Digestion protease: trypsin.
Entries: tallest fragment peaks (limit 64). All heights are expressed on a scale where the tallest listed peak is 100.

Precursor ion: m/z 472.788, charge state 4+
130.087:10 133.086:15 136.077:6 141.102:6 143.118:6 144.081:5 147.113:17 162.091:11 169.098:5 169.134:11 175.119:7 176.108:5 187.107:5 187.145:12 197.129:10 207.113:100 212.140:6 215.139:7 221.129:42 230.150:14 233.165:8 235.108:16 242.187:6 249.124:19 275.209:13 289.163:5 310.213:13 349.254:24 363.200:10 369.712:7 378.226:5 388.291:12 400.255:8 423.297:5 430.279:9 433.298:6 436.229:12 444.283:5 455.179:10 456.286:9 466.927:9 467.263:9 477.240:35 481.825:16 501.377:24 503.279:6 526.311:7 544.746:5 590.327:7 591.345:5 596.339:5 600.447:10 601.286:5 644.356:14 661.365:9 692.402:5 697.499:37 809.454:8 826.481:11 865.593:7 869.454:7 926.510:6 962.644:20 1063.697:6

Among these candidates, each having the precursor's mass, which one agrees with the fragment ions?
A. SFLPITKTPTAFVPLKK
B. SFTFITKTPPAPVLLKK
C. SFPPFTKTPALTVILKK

Best fit: B

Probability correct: 99%
Annotated peaks: y1-NH3 (130.087); internal PA-CO (141.102); y1 (147.113); internal PA (169.098); internal PV-CO (169.134); internal IT-CO (187.145); internal PV (197.129); a2 (207.113); internal TK-H2O (212.140); internal IT (215.139); internal FT-CO (221.129); internal TK (230.150); b2 (235.108); internal LK (242.187); internal FT (249.124); y2 (275.209); internal PVL (310.213); y6(2+) (349.254); y3 (388.291); internal PVLL (423.297); y8(2+) (433.298); internal ITKT (444.283); y9(2+) (481.825); y4 (501.377); b9-H2O(2+) (503.279); y5 (600.447); y6 (697.499); y8 (865.593); b8 (926.510); y9 (962.644); y10 (1063.697)